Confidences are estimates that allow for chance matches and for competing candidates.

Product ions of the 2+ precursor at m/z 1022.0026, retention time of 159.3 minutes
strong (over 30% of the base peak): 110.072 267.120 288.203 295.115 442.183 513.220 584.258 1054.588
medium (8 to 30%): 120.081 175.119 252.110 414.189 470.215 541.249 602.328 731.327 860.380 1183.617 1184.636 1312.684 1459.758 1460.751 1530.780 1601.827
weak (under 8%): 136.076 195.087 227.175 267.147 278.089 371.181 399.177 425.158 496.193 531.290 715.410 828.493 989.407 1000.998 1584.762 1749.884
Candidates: {"[Carbamyl]-GGHFAAFEEPELLAQDIR": "90%"}
Modifications: carbamylation on the N-terminus; Molecular formula: C91H135N25O29; Calculated monoisotopic mass: 2041.9858 Da; Error: +2.4 ppm; Backbone bonds with an ion: 12 of 17; Protein's organism: Homo sapiens; Order taken from the database: G1-H3, P10-E11, Q15-D16
Annotated peaks: [(110.072, "H immonium"), (120.081, "F immonium"), (175.119, "y1"), (195.087, "int GH"), (227.175, "int LL"), (267.120, "a3"), (288.203, "y2"), (295.115, "b3"), (414.189, "a4"), (442.183, "b4"), (513.220, "b5"), (531.290, "y4"), (584.258, "b6"), (602.328, "y5"), (715.410, "y6"), (731.327, "b7"), (828.493, "y7"), (989.407, "b9"), (1054.588, "y9"), (1312.684, "y11"), (1459.758, "y12"), (1460.751, "y12 iso1"), (1530.780, "y13"), (1601.827, "y14")]

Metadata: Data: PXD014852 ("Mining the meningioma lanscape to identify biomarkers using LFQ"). Species of origin: Homo sapiens. Conditions of this sample: material: brain tumor tissue; clinical group: meningioma. Proteins were digested with trypsin. For these measurements the instrument was Q Exactive and fragmentation was done by HCD.